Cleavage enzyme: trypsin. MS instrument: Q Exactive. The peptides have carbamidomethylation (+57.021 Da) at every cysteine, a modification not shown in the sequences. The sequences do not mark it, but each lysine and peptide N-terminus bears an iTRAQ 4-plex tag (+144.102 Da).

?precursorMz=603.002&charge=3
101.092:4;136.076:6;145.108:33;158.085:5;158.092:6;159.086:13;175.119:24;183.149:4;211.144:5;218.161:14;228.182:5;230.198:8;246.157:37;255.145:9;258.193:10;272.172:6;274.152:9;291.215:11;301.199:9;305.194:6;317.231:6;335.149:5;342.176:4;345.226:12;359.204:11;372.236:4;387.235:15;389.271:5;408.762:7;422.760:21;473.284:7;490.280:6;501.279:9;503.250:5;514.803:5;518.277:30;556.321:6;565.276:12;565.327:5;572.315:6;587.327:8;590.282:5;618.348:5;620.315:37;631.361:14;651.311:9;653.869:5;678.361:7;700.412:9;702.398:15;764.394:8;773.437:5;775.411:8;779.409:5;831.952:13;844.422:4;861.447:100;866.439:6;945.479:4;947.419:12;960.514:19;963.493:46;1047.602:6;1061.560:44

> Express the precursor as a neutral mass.
Evaluating 3 × (m/z − 1.00728) gives 1805.984 Da.

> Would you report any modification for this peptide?
No.

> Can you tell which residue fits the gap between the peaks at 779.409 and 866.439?
The gap comes to 87.030. The residue that fits is serine (S), residue mass 87.032.

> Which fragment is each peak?
y1 175.119
y5 565.276
y6 678.361
y7 779.409
y8 866.439
y9 963.493
y10^2 618.348
y11^2 653.869
y13^2 775.411
b1 258.193
b2 372.236
b3 501.279
b4 572.315
b5^2 422.760
b7^2 514.803
b8^2 565.327
y1-NH3 158.092
y9-H2O 945.479
b8-H2O^2 556.321
a1 230.198
a3 473.284
int NEAK 587.327
intact tag 145.108

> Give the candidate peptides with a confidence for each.
1. LNEAKPSTIATSMR [99%]

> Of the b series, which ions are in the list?
b1, b2, b3, b4, b5, b7 and b8.

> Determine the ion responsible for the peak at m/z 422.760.
The ion b5^2 gives the peak at m/z 422.760; it corresponds to the first 5 residues (LNEAK), charge 2+.